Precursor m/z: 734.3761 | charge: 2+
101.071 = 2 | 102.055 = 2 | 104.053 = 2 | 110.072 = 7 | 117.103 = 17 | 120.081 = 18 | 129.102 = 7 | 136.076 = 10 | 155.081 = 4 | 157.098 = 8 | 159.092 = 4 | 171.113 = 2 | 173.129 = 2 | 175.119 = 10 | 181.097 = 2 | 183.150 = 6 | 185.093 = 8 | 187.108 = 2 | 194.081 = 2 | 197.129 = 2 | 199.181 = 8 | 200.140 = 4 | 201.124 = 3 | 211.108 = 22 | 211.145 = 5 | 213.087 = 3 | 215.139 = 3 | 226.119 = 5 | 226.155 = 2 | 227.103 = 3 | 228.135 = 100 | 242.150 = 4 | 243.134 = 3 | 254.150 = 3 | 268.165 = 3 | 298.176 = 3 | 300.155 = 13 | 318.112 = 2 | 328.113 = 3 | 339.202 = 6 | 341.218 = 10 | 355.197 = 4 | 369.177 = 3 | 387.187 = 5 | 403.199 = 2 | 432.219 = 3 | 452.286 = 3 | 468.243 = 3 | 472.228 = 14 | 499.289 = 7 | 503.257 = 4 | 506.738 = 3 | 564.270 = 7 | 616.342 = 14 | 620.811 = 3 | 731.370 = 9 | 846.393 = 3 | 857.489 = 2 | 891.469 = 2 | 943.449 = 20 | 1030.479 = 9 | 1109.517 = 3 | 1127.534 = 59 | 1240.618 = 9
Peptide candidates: {"VQLPSPDDIAQER": "99%"}
Monoisotopic mass: 1466.7365 Da
Mass error: +0.8 ppm
Matched intensity: 71%
Bond coverage: 10 of 12
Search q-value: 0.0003
Species: Macrostomum lignano
Neutral mass: 1466.738 Da
Stretches of unproven order: V1-Q2, Q11-E12
Peak assignments: 228.135 (b2); 1127.534 (y10); 211.108 (b2-17); 943.449 (y8); 472.228 (y8(2+)); 616.342 (y5); 300.155 (internal DIA); 341.218 (b3); 175.119 (y1); 731.370 (y6); 1240.618 (y11); 1030.479 (y9); 157.098 (internal PS-28); 185.093 (internal PS); 564.270 (y10(2+)); 339.202 (internal QLP); 183.150 (internal LP-28); 211.145 (internal LP); 242.150 (internal QL); 503.257 (y4); 200.140 (a2); 620.811 (y11(2+)); 1109.517 (y10-18); 846.393 (y7); 432.219 (y3); 213.087 (internal PD); 328.113 (internal PDD); 298.176 (internal LPS); 506.738 (y9-18(2+)); 101.071 (imm Q); 102.055 (imm E)

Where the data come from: Sample: Macrostomum lignano. Sample conditions: strain: DV1. Cleaved with trypsin. Recorded with HCD fragmentation (instrument: Q Exactive).